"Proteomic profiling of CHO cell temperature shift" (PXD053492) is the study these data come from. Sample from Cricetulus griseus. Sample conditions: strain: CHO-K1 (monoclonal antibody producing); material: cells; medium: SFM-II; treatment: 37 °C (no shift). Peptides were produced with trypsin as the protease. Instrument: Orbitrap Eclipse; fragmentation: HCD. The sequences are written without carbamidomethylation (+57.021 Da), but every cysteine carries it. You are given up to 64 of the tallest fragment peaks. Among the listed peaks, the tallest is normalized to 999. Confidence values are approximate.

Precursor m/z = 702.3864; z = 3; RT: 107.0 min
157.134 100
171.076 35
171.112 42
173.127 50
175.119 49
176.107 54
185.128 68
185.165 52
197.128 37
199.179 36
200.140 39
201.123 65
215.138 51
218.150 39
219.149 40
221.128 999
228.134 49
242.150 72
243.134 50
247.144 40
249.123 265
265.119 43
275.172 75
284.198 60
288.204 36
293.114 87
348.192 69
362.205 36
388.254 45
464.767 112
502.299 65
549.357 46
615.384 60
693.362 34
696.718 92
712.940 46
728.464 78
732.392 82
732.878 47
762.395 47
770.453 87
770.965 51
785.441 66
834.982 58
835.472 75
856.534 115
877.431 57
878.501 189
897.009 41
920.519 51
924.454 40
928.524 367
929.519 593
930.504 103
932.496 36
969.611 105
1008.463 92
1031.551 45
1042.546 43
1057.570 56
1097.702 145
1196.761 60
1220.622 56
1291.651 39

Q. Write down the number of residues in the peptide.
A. It contains 19 residues.

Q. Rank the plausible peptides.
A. TFTSEDDLVKLQILNLGAK (confidence 0.99)

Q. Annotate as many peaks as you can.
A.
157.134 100 ?
171.076 35 ?
171.112 42 int. LG
173.127 50 ?
175.119 49 ?
176.107 54 ?
185.128 68 ?
185.165 52 ?
197.128 37 ?
199.179 36 ?
200.140 39 y2-H2O
201.123 65 y2-NH3
215.138 51 ?
218.150 39 y2
219.149 40 ?
221.128 999 a2
228.134 49 int. LN
242.150 72 int. LQ
243.134 50 ?
247.144 40 ?
249.123 265 b2
265.119 43 ?
275.172 75 y3
284.198 60 ?
288.204 36 ?
293.114 87 ?
348.192 69 ?
362.205 36 ?
388.254 45 y4
464.767 112 ?
502.299 65 y5
549.357 46 y10^2
615.384 60 y6
693.362 34 ?
696.718 92 p-NH3^3
712.940 46 y13^2
728.464 78 y7
732.392 82 ?
732.878 47 ?
762.395 47 ?
770.453 87 y14^2
770.965 51 ?
785.441 66 ?
834.982 58 y15^2
835.472 75 ?
856.534 115 y8
877.431 57 ?
878.501 189 y16^2
897.009 41 ?
920.519 51 y17-NH3^2
924.454 40 ?
928.524 367 ?
929.519 593 ?
930.504 103 ?
932.496 36 ?
969.611 105 y9
1008.463 92 b9
1031.551 45 ?
1042.546 43 ?
1057.570 56 ?
1097.702 145 y10
1196.761 60 y11
1220.622 56 ?
1291.651 39 ?

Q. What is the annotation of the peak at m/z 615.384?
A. The peak at m/z 615.384 comes from y6, that is, the last 6 residues (LNLGAK), charge 1+.

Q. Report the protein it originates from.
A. AP-3 complex subunit beta (Ap3b1, G3H316), residues 523 to 541.